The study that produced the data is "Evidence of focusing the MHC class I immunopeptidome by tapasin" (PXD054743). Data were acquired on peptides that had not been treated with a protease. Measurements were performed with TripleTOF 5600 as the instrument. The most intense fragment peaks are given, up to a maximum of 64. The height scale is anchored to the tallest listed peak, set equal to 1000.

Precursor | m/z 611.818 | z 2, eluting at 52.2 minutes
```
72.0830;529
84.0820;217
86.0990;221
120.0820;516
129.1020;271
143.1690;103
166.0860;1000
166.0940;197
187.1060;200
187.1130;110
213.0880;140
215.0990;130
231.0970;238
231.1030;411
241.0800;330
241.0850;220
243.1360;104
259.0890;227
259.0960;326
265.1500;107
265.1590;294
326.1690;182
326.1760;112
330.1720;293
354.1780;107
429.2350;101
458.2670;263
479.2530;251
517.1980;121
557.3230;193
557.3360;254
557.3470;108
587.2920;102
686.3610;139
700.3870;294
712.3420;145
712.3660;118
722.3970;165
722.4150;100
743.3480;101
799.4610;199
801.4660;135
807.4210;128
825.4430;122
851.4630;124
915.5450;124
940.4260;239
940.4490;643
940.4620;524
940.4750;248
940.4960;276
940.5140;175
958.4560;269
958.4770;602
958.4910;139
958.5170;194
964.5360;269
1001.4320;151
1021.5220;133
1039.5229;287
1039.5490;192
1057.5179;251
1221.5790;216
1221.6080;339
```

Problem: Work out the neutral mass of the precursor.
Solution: The expression (m/z − 1.00728) × 2 evaluates to 1221.621 Da.

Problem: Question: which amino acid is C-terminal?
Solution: F, that is, phenylalanine.

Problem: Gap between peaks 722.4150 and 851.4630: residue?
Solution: The step is 129.0480; glutamate (E) has residue mass 129.0426 and matches it.

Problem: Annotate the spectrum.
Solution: 166.0860 [y1] | 265.1590 [y2] | 722.4150 [y6] | 851.4630 [y7] | 964.5360 [y8] | 259.0890 [b2] | 958.4770 [b8] | 241.0800 [b2-H2O] | 712.3420 [b6-H2O] | 825.4430 [b7-H2O] | 940.4620 [b8-H2O] | 1039.5229 [b9-H2O] | 231.0970 [a2] | 429.2350 [int. TLDV] | 72.0830 [Imm-V] | 84.0820 [Imm-K-NH3] | 86.0990 [Imm-L/I] | 120.0820 [Imm-F]

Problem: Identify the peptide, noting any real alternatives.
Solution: EELEKTLDVF
Confidence: 0.99

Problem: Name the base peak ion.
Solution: mz=166.0860; ion=y1; description=the last residue (F), charge 1+

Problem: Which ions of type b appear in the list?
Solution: b2 and b8.